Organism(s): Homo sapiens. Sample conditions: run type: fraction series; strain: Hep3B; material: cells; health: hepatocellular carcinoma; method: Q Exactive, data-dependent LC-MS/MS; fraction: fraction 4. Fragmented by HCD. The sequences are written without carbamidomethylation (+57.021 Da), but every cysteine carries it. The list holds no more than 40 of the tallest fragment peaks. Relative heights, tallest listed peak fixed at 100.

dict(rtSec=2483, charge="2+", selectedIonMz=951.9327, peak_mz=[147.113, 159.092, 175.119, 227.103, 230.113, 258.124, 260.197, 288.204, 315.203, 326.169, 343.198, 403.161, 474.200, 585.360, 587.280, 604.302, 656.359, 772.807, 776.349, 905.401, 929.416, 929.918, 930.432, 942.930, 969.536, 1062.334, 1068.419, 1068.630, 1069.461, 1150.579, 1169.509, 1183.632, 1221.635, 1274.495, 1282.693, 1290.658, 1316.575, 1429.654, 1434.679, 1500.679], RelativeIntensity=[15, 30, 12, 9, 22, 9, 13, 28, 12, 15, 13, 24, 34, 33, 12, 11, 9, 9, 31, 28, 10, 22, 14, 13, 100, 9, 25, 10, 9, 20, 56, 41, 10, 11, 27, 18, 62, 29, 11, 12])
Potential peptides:
1. TDWALFTYEGN(deam)SNDIR (prob. 95%)
Modifications: deamidation on N11; Elemental formula: C84H119N21O30; Calculated mass: 1901.8432 Da; Precursor error: +4.0 ppm; Matched intensity: 45%; Bond coverage: 9 of 15; Protein: Drebrin-like protein (DBNL, Q9UJU6); Protein positions: 26-41; Precursor neutral mass: 1901.851 Da
Annotation: y1 175.119 | y2 288.204 | y5 604.302 | y7 776.349 | y8 905.401 | y10 1169.509 | y11 1316.575 | y12 1429.654 | y13 1500.679 | b3 403.161 | b4 474.200 | b5 587.280 | p-H2O^2 942.930 | WA internal 258.124 | imm W 159.092